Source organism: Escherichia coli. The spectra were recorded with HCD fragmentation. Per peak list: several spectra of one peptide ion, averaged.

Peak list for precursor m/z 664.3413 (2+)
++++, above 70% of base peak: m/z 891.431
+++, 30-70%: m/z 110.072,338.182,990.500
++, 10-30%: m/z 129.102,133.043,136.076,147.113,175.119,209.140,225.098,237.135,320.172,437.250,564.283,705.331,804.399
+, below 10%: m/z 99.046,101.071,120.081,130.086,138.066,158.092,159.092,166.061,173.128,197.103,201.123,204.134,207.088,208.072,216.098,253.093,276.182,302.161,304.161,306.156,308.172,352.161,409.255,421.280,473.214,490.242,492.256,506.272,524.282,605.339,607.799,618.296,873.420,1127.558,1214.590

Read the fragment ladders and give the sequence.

The precursor m/z of 664.3413 at charge 2+ translates to a neutral mass of 1326.668 Da.

y series read C-terminus first; origin at water plus a proton (19.018):
y1 175.119: +156.101 = R
y2 304.161: +129.042 = E
y3 490.242: +186.081 = W
y4 618.296: +128.054 = Q
y5 705.331: +87.035 = S
y6 804.399: +99.068 = V
y7 891.431: +87.032 = S
y8 990.500: +99.069 = V
y9 1127.558: +137.058 = H
y10 1214.590: +87.032 = S
The last y ion falls 113.09 short of MH+, which corresponds to L/I

b ladder (N-terminus first), start = proton (1.007):
b2 201.123: +200.116 = possibly L/I + S, or T + V
b3 338.182: +137.059 = H
b4 437.250: +99.068 = V
b5 524.282: +87.032 = S

The peptide matched here is ISHVSVSQWER; its mass is calculated as 1326.668 Da. Note that the steps do not separate L from I.

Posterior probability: 99%
Annotation:
| m/z | ion |
|---|---|
| 175.12 | y1 |
| 304.16 | y2 |
| 490.24 | y3 |
| 618.30 | y4 |
| 705.33 | y5 |
| 804.40 | y6 |
| 891.43 | y7 |
| 990.50 | y8 |
| 1127.56 | y9 |
| 564.28 | y9(2+) |
| 1214.59 | y10 |
| 607.80 | y10(2+) |
| 201.12 | b2 |
| 338.18 | b3 |
| 437.25 | b4 |
| 524.28 | b5 |
| 158.09 | y1-NH3 |
| 473.21 | y3-NH3 |
| 873.42 | y7-H2O |
| 320.17 | b3-H2O |
| 506.27 | b5-H2O |
| 605.34 | b6-H2O |
| 173.13 | a2 |
| 409.26 | a4 |
| 197.10 | int. SH-CO |
| 207.09 | int. SH-H2O |
| 209.14 | int. HV-CO |
| 216.10 | int. SQ |
| 225.10 | int. SH |
| 237.14 | int. HV |
| 101.07 | immonium Q |
| 110.07 | immonium H |
| 159.09 | immonium W |